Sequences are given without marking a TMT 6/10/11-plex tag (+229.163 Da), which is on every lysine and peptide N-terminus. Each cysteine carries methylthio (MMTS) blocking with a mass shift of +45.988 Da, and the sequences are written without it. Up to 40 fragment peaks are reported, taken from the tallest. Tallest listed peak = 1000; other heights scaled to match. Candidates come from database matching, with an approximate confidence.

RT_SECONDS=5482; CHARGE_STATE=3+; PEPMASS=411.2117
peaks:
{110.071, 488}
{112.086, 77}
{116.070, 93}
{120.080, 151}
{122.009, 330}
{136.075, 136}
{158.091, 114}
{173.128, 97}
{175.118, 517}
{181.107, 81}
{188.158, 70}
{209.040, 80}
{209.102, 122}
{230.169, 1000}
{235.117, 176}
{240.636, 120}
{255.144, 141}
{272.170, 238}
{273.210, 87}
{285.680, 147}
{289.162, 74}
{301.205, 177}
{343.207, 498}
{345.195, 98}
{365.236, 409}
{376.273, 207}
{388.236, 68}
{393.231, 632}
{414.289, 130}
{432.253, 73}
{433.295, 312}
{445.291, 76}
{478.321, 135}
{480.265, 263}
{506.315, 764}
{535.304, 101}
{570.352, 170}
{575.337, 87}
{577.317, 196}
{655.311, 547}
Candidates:
  YICPHAPR 99%
PTMs: only the fixed ones
Formula: C52[13C]4H87N14[15N]O12S2
Error: -5.8 ppm
Share of listed intensity explained: 72%
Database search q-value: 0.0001
Neutral mass: 1230.613 Da
Residues the ladder does not order: none
Assignments: 110.071 (imm. H), 112.086 (imm. R-NH3), 136.075 (imm. Y), 158.091 (y1-NH3+), 175.118 (y1+), 181.107 (internal-HA-CO), 209.102 (internal-HA), 230.169 (cleaved tag), 235.117 (internal-PH), 240.636 (y4++), 255.144 (y2-NH3+), 272.170 (y2+), 289.162 (y5++), 343.207 (y3+), 365.236 (a1+), 393.231 (b1+), 478.321 (a2+), 480.265 (y4+), 506.315 (b2+), 577.317 (y5+), 655.311 (b3+)

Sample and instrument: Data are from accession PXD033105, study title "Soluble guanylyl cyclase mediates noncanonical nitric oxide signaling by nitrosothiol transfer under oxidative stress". The study's record names Mus musculus and Rattus norvegicus. Proteins digested with trypsin, TMT 10-plex labelled, pooled, high-pH RP fractionated; biotinylated (formerly S-nitrosated) peptides enriched by avidin affinity; nano-LC C18 on Orbitrap, data-dependent CID MS/MS. The protein sample was treated with trypsin for digestion. What were the spectra measured on? Q Exactive HF.